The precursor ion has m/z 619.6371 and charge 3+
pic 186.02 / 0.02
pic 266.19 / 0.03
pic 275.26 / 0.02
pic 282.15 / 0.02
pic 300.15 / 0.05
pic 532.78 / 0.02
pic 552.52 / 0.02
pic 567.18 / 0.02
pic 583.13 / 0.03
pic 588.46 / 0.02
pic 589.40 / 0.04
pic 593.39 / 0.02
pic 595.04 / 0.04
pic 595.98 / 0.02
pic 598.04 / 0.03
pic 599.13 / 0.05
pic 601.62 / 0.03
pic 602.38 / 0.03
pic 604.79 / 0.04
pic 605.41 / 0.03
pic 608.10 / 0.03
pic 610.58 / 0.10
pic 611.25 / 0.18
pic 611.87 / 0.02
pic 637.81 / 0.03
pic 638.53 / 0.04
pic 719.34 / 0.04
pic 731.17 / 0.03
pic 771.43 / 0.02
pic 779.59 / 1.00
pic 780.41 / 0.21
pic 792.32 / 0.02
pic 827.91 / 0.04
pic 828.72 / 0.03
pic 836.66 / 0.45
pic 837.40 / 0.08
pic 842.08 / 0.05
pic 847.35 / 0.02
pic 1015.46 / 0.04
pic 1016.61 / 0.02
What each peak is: 275.26 is y3 +GAK | 719.34 is y6 +WEE | 847.35 is y7 +K | 1015.46 is y9 +PA | 637.81 is y11^2 +VC[Carbamidomethyl] | 779.59 is y14^2 +PGE | 836.66 is y15^2 +N | 186.02 is b1 +[Carbamidomethyl]-K | 300.15 is b2 +N | 583.13 is b5 +PGE | 282.15 is b2-H2O | 1016.61 is y9 isotope
Putative peptide: [Carbamidomethyl]-KNPGEVC[Carbamidomethyl]PAKWEEGAK
Confidence: 65%
Other candidates: K[Carbamidomethyl]NPGEVC[Carbamidomethyl]PAKWEEGAK, 25%
Measured neutral mass: 1855.889 Da

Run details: Sampled organism(s): Staphylococcus aureus subsp. aureus str. Newman. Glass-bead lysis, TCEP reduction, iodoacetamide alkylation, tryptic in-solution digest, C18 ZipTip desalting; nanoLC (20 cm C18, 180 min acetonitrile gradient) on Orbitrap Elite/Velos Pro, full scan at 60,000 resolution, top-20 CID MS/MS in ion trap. The protease here was trypsin. Tandem mass spectra were obtained by CID. Fragments were measured at unit resolution, so match them within 0.5 m/z.